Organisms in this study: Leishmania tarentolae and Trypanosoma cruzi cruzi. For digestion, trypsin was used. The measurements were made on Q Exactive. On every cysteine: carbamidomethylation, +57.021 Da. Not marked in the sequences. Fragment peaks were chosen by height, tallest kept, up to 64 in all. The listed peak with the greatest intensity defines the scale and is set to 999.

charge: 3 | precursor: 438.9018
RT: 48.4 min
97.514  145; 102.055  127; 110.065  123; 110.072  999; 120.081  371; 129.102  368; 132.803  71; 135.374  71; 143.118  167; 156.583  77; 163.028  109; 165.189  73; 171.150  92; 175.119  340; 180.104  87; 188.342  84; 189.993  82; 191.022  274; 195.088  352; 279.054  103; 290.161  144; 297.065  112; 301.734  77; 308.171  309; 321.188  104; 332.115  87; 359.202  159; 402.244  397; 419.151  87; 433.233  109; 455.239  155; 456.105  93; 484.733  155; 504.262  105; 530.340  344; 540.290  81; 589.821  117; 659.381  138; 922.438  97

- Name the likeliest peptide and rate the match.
  1) HGIFSNEKNIR (high, 99%)

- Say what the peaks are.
  110.072 imm. H
402.244 y_3
120.081 imm. F
195.088 b_2
530.340 y_4
175.119 y_1
308.171 b_3
455.239 b_4
290.161 b_3-H2O
659.381 y_5
102.055 imm. E
504.262 y_8++
321.188 y_5-H2O++